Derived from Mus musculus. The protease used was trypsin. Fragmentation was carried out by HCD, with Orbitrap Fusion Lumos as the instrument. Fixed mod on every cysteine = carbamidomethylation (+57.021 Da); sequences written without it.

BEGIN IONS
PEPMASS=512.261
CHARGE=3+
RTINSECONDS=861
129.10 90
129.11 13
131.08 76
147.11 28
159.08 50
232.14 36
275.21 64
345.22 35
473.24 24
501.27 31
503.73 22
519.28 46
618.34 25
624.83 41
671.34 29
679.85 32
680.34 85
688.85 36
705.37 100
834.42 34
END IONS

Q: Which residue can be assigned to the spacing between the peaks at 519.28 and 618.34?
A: The observed gap, 99.06, agrees with the residue mass of valine (V), 99.07.

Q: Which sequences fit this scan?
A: SAQK[GG]TAESVEDKK
Match confidence: very high

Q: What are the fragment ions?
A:
* 147.11 = y1
* 275.21 = y2
* 519.28 = y4
* 618.34 = y5
* 705.37 = y6
* 834.42 = y7
* 624.83 = y10++
* 688.85 = y11++
* 159.08 = b2
* 129.10 = y1-H2O
* 501.27 = y4-H2O
* 680.34 = y11-NH3++
* 131.08 = a2